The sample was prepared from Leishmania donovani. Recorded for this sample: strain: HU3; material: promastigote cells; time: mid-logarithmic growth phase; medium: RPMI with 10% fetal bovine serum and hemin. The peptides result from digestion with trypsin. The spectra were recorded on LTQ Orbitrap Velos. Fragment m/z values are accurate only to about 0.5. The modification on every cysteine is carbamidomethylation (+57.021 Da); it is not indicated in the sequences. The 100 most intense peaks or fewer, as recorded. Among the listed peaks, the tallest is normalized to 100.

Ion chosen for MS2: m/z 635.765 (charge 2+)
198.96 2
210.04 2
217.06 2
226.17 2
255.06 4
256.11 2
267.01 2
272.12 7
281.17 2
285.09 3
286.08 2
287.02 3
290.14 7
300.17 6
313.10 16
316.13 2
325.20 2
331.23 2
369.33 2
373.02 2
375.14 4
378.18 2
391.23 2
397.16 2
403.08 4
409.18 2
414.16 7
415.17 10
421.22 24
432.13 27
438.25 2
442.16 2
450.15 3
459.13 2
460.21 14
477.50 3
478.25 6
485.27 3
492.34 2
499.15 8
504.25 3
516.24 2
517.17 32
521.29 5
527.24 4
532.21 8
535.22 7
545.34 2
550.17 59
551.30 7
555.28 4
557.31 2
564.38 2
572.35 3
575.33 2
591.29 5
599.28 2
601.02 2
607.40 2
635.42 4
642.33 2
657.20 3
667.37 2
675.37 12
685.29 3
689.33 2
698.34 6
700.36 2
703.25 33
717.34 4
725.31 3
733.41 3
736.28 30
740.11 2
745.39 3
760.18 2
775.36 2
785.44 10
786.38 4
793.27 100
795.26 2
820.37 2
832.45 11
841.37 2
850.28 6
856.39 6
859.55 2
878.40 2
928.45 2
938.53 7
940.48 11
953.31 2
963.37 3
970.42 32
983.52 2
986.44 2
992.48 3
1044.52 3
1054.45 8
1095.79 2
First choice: ESGGFGWEMDR (99%)
Monoisotopic mass: 1269.5084 Da
Share of listed intensity explained: 57%
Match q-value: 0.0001
Neutral mass: 1269.515 Da
Peaks accounted for:
* 272.12 = y2-H2O
* 290.14 = y2
* 313.10 = b4-H2O
* 421.22 = y3
* 460.21 = b5-H2O
* 478.25 = b5
* 517.17 = b6-H2O
* 532.21 = y4-H2O
* 535.22 = b6
* 550.17 = y4
* 551.30 = y4 isotope
* 703.25 = b7-H2O
* 736.28 = y5
* 775.36 = y6-H2O
* 793.27 = y6
* 832.45 = b8-H2O
* 850.28 = b8
* 940.48 = y7
* 963.37 = b9-H2O
* 1054.45 = y9